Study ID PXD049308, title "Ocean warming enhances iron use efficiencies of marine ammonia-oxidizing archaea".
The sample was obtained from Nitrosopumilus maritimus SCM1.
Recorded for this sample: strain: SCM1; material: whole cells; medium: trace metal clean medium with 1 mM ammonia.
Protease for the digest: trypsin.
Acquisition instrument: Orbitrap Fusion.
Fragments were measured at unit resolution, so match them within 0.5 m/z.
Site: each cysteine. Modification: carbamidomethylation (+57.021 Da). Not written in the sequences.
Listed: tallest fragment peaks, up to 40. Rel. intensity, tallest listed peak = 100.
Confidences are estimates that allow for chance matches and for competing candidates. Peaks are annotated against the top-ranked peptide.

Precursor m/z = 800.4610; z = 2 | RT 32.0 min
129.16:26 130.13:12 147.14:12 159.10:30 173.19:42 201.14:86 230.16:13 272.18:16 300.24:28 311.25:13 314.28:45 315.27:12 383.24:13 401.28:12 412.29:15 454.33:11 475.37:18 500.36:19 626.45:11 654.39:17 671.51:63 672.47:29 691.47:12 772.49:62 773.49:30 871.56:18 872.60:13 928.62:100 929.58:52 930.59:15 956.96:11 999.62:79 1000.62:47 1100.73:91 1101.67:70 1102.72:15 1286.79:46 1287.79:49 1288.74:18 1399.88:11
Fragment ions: y1 +K 147.14 | y4 +NTI 475.37 | y6 +PV 671.51 | y7 +T 772.49 | y8 +V 871.56 | y9 +G 928.62 | y10 +A 999.62 | y11 +T 1100.73 | y12 +W 1286.79 | y13 +I 1399.88 | b2 +TV 201.14 | b3 +I 314.28 | b4 +W 500.36 | b6 +TA 672.47 | y1-H2O 129.16 | y13-H2O^2+ 691.47 | b6-H2O 654.39 | a2 173.19 | immonium W 159.10 | y7 iso1 773.49 | y8 iso1 872.60 | y10 iso1 1000.62 | y11 iso1 1101.67
Possible identities:
1) TVIWTAGVTPVNTIK	0.99
Chemical formula: C74H122N18O21 | Monoisotopic mass: 1598.9032 Da | Backbone bonds with an ion: 10 of 14 | Protein: NADH:ubiquinone reductase (non-electrogenic) (Nmar_0008, A9A4Z9) | Residues: 275-289 | Precursor neutral mass: 1598.907 Da | Order not fixed by the main ion series: T1-V2, P10-V11, N12-I14